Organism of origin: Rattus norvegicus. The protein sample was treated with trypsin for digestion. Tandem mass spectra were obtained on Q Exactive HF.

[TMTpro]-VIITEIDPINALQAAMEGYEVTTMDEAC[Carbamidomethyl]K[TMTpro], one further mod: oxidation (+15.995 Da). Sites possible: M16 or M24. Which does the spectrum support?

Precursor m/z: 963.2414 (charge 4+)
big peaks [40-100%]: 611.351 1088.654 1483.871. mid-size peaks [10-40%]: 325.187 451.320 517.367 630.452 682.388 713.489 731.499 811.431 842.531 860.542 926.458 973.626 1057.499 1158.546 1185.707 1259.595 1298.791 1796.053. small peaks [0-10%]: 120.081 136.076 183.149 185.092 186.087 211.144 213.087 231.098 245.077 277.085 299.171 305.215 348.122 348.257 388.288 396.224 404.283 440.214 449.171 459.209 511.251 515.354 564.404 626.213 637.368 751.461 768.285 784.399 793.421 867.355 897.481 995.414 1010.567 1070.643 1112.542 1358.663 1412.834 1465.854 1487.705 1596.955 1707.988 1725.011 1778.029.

On the basis of y6 at 1057.499, y7 at 1158.546 and y8 at 1259.595, the site that fits is M16, not M24. [TMTpro]-VIITEIDPINALQAAM[Oxidation]EGYEVTTMDEAC[Carbamidomethyl]K[TMTpro], with M16 as the site.

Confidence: very strong
Fragment matches: 1088.654 [b7]; 1483.871 [b11]; 611.351 [y2]; 451.320 [y1]; 860.542 [b5]; 682.388 [y3]; 973.626 [b6]; 926.458 [y5]; 630.452 [b3]; 1796.053 [b14]; 1259.595 [y8]; 1057.499 [y6]; 731.499 [b4]; 811.431 [y4]; 1185.707 [b8]; 1298.791 [b9]; 325.187 [internal PIN]; 517.367 [b2]; 842.531 [b5-H2O]; 1158.546 [y7]; 713.489 [b4-H2O]; 404.283 [b1]; 136.076 [immonium Y]; 1596.955 [b12]; 396.224 [internal PINA]; 183.149 [internal PI-CO]; 1070.643 [b7-H2O]; 1412.834 [b10]; 1358.663 [y9]; 793.421 [y4-H2O]; 1725.011 [b13]; 305.215 [intact tag]; 1465.854 [b11-H2O]; 348.122 [internal AM[Oxidation]E]; 1487.705 [y10]; 211.144 [internal PI]; 245.077 [internal DE]; 1778.029 [b14-H2O]; 637.368 [internal PINALQ]; 277.085 [internal M[Oxidation]E]; 459.209 [internal TEID]; 185.092 [internal DP-CO]; 449.171 [internal TTMD]; 440.214 [internal DPIN]; 231.098 [internal TE]; 299.171 [internal INA]; 186.087 [internal NA]; 213.087 [internal DP]; 1707.988 [b13-NH3]